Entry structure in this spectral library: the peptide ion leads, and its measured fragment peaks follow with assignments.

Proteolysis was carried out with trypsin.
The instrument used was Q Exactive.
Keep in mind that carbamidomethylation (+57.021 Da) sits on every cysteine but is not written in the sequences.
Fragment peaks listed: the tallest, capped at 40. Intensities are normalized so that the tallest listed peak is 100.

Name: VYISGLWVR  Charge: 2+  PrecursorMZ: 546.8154
102.055 : 2
110.072 : 19
111.981 : 2
111.988 : 2
120.081 : 24
129.102 : 8
130.086 : 3
136.076 : 100 Imm-Y
142.097 : 2
143.118 : 2
147.113 : 6
159.079 : 2
159.092 : 22 Imm-W
166.086 : 10
170.060 : 2
173.129 : 2 internal IS-CO
175.119 : 15 y1
201.124 : 6 internal IS
223.156 : 9
235.144 : 62 a2
240.135 : 3
249.160 : 10
251.151 : 6
257.161 : 2 y2-NH3
260.197 : 4
263.140 : 22 b2
272.176 : 2
274.188 : 2 y2
443.242 : 3 y3-NH3
444.228 : 4 internal SGLW
460.265 : 4 y3
515.317 : 4
543.286 : 2
630.374 : 18 y5
681.385 : 3
717.405 : 65 y6
721.390 : 3
830.490 : 71 y7
907.976 : 3
993.542 : 10
Certainty: 0.99

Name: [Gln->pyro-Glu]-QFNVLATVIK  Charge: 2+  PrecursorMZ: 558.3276
120.079 : 56 Imm-F
129.102 : 15 y1-H2O
130.086 : 13 y1-NH3
147.112 : 29 y1
185.163 : 13
186.122 : 8
201.123 : 7 internal TV
231.111 : 70 a2
254.149 : 15
259.107 : 15 b2
260.197 : 17 y2
286.176 : 12 internal LAT
315.694 : 7
328.127 : 17
367.232 : 13
373.149 : 100 b3
427.197 : 15
442.652 : 15
442.705 : 12
444.218 : 10
445.847 : 9
460.307 : 11 y4
531.345 : 16 y5
541.622 : 11
644.436 : 23 y6
765.591 : 12
958.813 : 10
Certainty: 0.99

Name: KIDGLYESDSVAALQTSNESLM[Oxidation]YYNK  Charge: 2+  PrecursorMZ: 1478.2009
261.156 : 38 y2
286.141 : 29 internal IDG
357.215 : 30 b3
424.221 : 28 y3
499.325 : 20 a5
527.319 : 30 b5
587.285 : 31 y4
670.322 : 46 y5-CH4SO
690.385 : 20 b6
734.322 : 14 y5
783.407 : 17 y6-CH4SO
819.424 : 27 b7
870.436 : 42 y7-CH4SO
934.434 : 16 y7
1021.489 : 82 b9
1179.582 : 26
1189.578 : 19 b11-H2O
1200.560 : 25 y10-CH4SO
1207.588 : 96 b11
1264.550 : 27 y10
1278.617 : 53 b12
1301.605 : 60 y11-CH4SO
1349.653 : 33 b13
1365.601 : 59 y11
1429.651 : 38 y12-CH4SO
1430.678 : 14
1462.752 : 78 b14
1493.654 : 31 y12
1542.743 : 17 y13-CH4SO
1580.703 : 16
1590.795 : 21 b15
1606.739 : 31 y13
1613.772 : 31 y14-CH4SO
1677.766 : 32 y14
1684.805 : 75
1748.812 : 76 y15
2277.173 : 14
2419.851 : 19
2892.391 : 100
2955.372 : 90
Certainty: 0.99